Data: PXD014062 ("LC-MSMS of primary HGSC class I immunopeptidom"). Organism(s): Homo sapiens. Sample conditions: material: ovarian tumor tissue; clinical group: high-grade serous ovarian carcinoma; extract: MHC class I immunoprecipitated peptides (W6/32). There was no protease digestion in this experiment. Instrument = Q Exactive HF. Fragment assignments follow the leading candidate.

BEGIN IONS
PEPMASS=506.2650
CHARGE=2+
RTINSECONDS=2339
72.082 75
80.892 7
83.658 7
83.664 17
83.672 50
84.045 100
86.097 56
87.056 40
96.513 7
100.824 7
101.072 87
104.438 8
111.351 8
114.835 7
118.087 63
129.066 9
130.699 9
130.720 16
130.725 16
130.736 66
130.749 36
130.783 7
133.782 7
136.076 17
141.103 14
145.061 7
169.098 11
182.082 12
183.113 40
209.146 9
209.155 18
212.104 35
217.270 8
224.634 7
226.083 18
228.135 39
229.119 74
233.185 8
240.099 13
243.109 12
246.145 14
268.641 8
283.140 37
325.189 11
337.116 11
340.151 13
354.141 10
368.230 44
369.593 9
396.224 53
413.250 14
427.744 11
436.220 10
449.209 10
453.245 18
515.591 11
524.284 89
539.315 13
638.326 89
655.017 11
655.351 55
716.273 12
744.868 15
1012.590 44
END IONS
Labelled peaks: 118.087 [y1], 246.145 [y2], 169.098 [b2], 283.140 [b3], 396.224 [b4], 524.284 [b5], 638.326 [b6], 228.135 [y2-H2O], 229.119 [y2-NH3], 141.103 [a2], 368.230 [a4], 325.189 [int PNL], 453.245 [int PNLQ], 72.082 [immonium V], 84.045 [immonium Q-NH3], 86.097 [immonium L/I], 87.056 [immonium N], 101.072 [immonium Q]
Putative IDs: {"APNLQNQQV": "confident, 99%"}
PTMs: none
Formula: C42H70N14O15
Theoretical neutral mass: 1010.5145 Da
Mass error: +0.9 ppm
Bond coverage: 7 of 8
Protein match: Transcription factor Sp1 (SP1, P08047)
Location: 152-160
Precursor neutral mass: 1010.515 Da